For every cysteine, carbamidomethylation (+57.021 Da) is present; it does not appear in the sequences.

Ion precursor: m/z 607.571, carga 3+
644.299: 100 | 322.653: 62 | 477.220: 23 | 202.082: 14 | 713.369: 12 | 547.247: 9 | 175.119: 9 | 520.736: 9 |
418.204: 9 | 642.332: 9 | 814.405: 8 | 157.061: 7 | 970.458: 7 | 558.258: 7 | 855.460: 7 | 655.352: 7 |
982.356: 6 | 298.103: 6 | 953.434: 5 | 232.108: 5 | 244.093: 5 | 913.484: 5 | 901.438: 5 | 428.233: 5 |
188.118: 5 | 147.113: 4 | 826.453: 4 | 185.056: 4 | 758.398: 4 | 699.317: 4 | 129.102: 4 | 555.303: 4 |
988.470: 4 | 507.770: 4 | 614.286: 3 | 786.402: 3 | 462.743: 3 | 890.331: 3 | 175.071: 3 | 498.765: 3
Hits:
#1 [Acetyl]-SNST[Phospho]SSM[Oxidation]SSGLPEQDR, 0.30
#2 [Acetyl]-SNSTS[Phospho]SM[Oxidation]SSGLPEQDR, 0.25
#3 [Acetyl]-SNSTSS[Phospho]M[Oxidation]SSGLPEQDR, 0.15
#4 [Acetyl]-SNS[Phospho]TSSM[Oxidation]SSGLPEQDR, 0.15
The site of the modification is ambiguous.
Precursor neutral mass: 1819.691 Da
Assigned peaks (top candidate): internal SS-H2O = 157.061, internal SS = 175.071, y1 = 175.119, internal NS = 202.082, b2 = 244.093, y5^2+ = 322.653, y3 = 418.204, y4 = 547.247, y5 = 644.299, y7 = 814.405, y8 = 901.438, y9-H2O = 970.458, y9 = 988.470

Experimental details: Experimental condition: run type: standard; material: synthetic phosphopeptide library; library pool: 2. Source: synthetic peptides.